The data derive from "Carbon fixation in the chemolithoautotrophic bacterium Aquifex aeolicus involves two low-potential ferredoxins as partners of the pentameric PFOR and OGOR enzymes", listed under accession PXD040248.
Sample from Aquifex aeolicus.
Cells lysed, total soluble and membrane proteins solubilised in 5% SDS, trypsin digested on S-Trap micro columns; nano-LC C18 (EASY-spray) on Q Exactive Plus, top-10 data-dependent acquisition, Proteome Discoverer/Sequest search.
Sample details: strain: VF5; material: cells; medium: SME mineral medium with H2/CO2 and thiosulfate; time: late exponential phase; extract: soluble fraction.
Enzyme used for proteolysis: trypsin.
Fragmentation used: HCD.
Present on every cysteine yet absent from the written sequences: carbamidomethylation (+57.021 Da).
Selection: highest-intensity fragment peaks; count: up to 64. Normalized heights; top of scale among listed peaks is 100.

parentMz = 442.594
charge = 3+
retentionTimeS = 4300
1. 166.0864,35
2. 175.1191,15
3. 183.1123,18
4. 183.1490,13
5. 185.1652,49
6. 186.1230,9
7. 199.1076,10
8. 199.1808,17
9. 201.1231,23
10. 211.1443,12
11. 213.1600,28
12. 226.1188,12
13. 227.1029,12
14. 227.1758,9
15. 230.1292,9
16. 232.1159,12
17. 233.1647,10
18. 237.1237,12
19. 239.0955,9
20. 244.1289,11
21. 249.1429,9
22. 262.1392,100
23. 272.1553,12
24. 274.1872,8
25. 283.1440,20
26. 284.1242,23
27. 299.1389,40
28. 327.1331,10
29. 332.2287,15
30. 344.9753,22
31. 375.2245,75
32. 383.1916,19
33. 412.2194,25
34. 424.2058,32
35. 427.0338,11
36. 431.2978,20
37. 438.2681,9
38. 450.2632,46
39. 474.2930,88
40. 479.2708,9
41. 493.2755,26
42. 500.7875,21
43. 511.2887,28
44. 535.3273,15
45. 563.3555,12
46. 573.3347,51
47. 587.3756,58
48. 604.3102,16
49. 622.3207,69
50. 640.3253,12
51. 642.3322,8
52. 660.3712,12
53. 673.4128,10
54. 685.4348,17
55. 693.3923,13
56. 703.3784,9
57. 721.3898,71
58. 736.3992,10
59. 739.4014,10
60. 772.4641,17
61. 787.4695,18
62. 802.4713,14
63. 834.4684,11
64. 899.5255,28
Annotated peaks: 262.1392 (y2+), 474.2930 (y4+), 375.2245 (y3+), 721.3898 (b7-H2O+), 622.3207 (b6-H2O+), 587.3756 (y5+), 511.2887 (b5+), 493.2755 (b5-H2O+), 412.2194 (internal-KPGE), 201.1231 (a2+), 284.1242 (internal-PGE), 383.1916 (internal-PGEV), 640.3253 (b6+), 834.4684 (b8-H2O+), 244.1289 (y2-H2O+), 739.4014 (b7+)
Top hit: EVKPGEVLVIDK
Estimated probability: 0.99
Molecular formula: C60H104N14O19
Calculated monoisotopic mass: 1324.7602 Da
Cleavages seen: 6 of 11
Taxon: Aquifex aeolicus
Measured neutral mass: 1324.760 Da